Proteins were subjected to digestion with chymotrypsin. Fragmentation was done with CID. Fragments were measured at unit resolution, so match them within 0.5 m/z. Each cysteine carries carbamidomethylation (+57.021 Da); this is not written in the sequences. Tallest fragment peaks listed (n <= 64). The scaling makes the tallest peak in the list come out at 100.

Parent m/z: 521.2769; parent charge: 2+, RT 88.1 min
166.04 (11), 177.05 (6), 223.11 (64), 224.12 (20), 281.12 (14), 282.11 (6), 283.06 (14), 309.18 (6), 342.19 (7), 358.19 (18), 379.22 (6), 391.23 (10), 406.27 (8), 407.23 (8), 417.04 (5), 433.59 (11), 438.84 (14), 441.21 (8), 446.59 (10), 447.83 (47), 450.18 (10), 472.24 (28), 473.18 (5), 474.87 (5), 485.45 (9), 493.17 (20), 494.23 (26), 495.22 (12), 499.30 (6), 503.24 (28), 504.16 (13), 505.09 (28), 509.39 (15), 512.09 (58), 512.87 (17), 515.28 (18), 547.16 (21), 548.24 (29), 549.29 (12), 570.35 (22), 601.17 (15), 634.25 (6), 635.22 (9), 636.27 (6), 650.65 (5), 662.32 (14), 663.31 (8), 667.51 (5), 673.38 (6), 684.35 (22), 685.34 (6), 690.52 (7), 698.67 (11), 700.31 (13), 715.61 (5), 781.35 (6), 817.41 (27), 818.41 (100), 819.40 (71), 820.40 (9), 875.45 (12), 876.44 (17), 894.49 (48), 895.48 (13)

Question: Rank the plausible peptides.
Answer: ELVVENPLE
ID confidence: confident
Next best: none found

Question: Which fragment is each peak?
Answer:
  358.19 y_3
  472.24 y_4
  601.17 y_5
  700.31 y_6
  342.19 b_3
  441.21 b_4
  570.35 b_5
  684.35 b_6
  894.49 b_8
  876.44 b_8-H2O
  512.09 precursor-H2O²⁺
  473.18 y_4 M+1
  685.34 b_6 M+1

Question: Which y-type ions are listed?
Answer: y3, y4, y5 and y6.

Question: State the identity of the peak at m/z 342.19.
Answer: What appears at m/z 342.19 is b_3, namely the first 3 residues (ELV), charge 1+.